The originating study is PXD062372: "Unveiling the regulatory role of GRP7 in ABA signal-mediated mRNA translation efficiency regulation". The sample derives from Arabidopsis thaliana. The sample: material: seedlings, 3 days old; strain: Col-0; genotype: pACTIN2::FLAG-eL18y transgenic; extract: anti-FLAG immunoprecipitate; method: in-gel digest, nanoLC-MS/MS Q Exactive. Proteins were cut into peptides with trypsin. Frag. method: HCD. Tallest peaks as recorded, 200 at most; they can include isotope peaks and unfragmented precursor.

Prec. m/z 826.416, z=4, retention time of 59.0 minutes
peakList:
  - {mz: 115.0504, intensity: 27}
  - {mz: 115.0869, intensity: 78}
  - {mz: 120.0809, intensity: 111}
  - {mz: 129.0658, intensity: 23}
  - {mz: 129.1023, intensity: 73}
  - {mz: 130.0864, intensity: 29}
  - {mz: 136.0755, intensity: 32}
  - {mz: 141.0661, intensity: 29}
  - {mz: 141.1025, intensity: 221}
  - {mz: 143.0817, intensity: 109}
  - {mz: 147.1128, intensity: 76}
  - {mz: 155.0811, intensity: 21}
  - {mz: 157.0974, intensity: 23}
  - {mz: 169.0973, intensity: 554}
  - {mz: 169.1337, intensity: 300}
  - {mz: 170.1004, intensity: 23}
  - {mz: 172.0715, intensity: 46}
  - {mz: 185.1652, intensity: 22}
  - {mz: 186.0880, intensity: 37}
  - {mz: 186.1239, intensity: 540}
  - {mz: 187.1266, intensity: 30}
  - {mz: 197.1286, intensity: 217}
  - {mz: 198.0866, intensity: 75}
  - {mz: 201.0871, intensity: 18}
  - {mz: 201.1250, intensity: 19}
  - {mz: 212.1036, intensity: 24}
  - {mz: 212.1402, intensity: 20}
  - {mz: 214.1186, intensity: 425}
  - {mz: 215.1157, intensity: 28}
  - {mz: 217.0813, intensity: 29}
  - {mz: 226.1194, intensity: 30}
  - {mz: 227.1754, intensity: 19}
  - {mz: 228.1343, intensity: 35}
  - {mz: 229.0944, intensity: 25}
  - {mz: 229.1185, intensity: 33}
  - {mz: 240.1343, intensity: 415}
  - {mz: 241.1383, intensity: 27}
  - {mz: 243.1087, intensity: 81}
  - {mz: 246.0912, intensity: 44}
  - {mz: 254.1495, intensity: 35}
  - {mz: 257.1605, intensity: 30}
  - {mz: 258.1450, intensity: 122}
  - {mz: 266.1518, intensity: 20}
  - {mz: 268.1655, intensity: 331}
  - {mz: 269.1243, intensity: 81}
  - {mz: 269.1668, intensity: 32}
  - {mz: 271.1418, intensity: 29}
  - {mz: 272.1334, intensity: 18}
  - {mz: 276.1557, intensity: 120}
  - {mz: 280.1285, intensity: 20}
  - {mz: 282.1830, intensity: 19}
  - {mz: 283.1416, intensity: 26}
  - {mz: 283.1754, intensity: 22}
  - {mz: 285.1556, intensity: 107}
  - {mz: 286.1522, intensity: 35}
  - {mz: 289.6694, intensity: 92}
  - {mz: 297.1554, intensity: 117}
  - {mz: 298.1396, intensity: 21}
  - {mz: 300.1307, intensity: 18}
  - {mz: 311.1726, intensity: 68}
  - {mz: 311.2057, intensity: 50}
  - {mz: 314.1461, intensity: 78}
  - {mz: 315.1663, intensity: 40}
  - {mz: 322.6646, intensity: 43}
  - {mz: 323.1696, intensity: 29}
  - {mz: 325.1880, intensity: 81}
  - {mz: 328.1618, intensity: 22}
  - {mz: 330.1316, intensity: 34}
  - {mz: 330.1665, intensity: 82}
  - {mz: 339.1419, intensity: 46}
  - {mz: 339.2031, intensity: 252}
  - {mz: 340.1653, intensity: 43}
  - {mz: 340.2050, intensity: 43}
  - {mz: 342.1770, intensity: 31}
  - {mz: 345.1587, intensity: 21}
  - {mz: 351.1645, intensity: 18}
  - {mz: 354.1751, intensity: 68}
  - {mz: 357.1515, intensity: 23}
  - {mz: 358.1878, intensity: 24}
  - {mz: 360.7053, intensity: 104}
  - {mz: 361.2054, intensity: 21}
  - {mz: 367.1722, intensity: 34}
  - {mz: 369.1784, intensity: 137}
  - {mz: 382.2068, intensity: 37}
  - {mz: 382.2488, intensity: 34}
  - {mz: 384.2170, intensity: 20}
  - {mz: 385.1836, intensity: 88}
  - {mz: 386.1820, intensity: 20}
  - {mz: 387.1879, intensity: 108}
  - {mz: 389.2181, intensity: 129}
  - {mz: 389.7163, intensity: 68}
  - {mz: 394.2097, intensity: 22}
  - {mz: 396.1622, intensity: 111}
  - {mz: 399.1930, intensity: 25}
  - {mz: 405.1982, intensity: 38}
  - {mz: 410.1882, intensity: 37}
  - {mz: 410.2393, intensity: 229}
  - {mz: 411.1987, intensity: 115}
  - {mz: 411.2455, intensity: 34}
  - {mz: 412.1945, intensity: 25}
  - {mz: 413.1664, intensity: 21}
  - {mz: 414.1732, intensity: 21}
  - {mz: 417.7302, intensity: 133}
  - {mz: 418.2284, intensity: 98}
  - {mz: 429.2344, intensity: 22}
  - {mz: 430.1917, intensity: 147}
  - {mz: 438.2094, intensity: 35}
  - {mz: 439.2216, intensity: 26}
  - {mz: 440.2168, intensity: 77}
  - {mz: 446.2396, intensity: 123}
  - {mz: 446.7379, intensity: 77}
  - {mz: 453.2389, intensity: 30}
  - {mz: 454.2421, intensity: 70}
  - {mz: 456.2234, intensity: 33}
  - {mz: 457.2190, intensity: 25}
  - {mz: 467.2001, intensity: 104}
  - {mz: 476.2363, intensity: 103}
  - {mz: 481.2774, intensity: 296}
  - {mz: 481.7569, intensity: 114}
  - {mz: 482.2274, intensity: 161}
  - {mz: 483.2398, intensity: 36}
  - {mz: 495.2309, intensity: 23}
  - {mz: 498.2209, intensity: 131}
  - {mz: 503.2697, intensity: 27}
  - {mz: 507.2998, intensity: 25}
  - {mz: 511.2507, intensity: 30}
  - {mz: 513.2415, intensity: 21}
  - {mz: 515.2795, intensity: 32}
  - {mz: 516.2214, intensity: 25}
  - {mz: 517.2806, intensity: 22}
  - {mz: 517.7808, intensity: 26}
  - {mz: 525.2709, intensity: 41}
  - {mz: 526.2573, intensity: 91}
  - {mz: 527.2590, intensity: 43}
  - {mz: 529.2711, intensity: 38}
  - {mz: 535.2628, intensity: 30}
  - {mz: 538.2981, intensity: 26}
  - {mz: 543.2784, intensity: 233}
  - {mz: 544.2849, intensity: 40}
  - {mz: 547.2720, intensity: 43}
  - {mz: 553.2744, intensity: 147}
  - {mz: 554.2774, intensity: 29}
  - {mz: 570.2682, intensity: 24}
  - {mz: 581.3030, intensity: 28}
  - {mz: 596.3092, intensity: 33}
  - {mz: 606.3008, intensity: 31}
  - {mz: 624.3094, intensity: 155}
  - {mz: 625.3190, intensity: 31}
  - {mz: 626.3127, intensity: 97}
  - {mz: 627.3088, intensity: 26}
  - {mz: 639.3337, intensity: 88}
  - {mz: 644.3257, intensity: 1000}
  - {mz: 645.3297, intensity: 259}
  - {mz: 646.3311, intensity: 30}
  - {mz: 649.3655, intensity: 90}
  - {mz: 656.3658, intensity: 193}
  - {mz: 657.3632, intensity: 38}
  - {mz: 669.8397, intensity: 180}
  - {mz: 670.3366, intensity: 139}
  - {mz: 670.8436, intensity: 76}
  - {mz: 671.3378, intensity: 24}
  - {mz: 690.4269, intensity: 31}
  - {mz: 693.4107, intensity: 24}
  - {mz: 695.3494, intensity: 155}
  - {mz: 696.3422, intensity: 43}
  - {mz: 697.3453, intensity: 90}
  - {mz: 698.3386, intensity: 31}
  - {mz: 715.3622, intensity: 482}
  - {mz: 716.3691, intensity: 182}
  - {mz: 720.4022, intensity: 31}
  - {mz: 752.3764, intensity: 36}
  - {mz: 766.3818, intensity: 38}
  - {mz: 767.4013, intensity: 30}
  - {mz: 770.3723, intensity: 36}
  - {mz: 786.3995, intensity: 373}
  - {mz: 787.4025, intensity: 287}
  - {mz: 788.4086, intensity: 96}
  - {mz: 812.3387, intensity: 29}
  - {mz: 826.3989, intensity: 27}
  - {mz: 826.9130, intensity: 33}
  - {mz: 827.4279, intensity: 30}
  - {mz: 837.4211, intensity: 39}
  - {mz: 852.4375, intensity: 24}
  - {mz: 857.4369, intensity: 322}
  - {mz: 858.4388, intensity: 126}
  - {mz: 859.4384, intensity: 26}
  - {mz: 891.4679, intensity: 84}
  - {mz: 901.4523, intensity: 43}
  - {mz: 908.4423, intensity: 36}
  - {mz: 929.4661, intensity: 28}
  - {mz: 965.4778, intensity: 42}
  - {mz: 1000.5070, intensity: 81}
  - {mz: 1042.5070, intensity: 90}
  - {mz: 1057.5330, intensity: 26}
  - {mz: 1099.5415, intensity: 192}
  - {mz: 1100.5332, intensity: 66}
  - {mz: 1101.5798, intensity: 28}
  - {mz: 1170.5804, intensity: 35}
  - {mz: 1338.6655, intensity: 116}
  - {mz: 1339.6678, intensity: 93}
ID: NVTDLIMNVGAGGGGGAPVAAAAPAAGGGAAAAPAAEEK (0.99)
PTMs: none
Elemental formula: C139H228N42O49S
Intensity explained: 71%
Cleavages seen: 20 of 38
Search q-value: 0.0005
Precursor neutral mass: 3301.635 Da
Order not fixed by the main ion series: N1-V2, M7-N8, A11-A23, P24-A25, G27-A30
Annotated peaks:
int GG 115.05
int AA-28 115.09
int GA 129.07
y1-18 129.10
y1-17 130.09
int AP-28 141.10
int AA 143.08
y1 147.11
int VG 157.10
int AP 169.10
int PV-28 169.13
int AP+i 170.10
int GGG 172.07
int GAG 186.09
a2 186.12
a2+i 187.13
int PV 197.13
int AE 201.09
int VT 201.13
b2 214.12
int TD 217.08
int GAP 226.12
int LI 227.18
int VGA 228.13
int GGGG 229.09
int DL 229.12
int AAP 240.13
int AAP+i 241.14
int GAGG 243.11
int MN 246.09
y2-18 258.15
int APV 268.17
int APV+i 269.17
int NVG 271.14
y2 276.16
int GGAP 283.14
int VGAG 285.16
b3-18 297.16
b3-17 298.14
int AAAP 311.17
b3 315.17
y6^2 322.66
y6^2+i 323.17
int GAPV 325.19
int AEE 330.13
int TDL 330.17
int APVA 339.20
int APVA+i 340.21
int NVGA 342.18
int MNV 345.16
int PAAGG 354.18
y7^2 358.19
int PAAE 369.18
y3-18 387.19
y3 405.20
int PVAAA 410.24
int PAAGGG 411.20
int PVAAA+i 411.25
b4-17 413.17
int VTDL 429.23
b4 430.19
y10-17^2 456.22
y4 476.24
int PVAAAA 481.28
int PAAEE 498.22
a5 515.28
b5-18 525.27
b5 543.28
b5+i 544.28
y5 547.27
y6-18 626.31
b6-17 639.33
y6 644.33
y6+i 645.33
y6+2i 646.33
b6 656.37
b6+i 657.36
y16^2 669.84
y16^2+i 670.34
y16^2+2i 670.84
y7-18 697.35
y7-17 698.34
y7 715.36
y7+i 716.37
b7-17 770.37
y8 786.40
y8+i 787.40
y8+2i 788.41
y21-18^2 852.44
y9 857.44
y9+i 858.44
y9+2i 859.44
b8 901.45
b9 1000.51
b10 1057.53
y13 1099.54
y14 1170.58
y16 1338.67
y16+i 1339.67